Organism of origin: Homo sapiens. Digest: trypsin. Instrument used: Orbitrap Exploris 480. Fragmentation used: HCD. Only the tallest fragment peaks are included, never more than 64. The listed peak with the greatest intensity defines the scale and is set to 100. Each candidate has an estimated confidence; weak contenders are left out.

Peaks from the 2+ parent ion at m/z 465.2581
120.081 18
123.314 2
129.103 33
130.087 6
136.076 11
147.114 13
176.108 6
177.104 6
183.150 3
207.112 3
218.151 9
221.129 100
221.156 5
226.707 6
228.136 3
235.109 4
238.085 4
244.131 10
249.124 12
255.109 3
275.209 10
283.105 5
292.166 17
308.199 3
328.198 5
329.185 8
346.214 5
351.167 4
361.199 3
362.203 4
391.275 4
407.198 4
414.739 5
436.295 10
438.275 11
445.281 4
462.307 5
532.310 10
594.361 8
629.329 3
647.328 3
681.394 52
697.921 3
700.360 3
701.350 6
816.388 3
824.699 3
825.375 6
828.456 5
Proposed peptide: TFSGVYKK
P(correct): 99%
PTMs: none
Elemental formula: C44H68N10O12
Monoisotopic mass: 928.5018 Da
Bonds covered: 6 of 7
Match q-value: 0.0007
Measured neutral mass: 928.502 Da
Cleavage: one end was not made by the enzyme
Residues whose order the peaks leave open: G4-V5
Annotation: 120.08: Imm-F, 129.10: y1-H2O, 130.09: y1-NH3, 136.08: Imm-Y, 147.11: y1, 207.11: internal FS-CO, 221.13: a2, 235.11: internal FS, 244.13: internal SGV, 249.12: b2, 275.21: y2, 292.17: internal YK, 407.20: internal SGVY, 414.74: y7++, 438.28: y3, 594.36: y5, 681.39: y6, 828.46: y7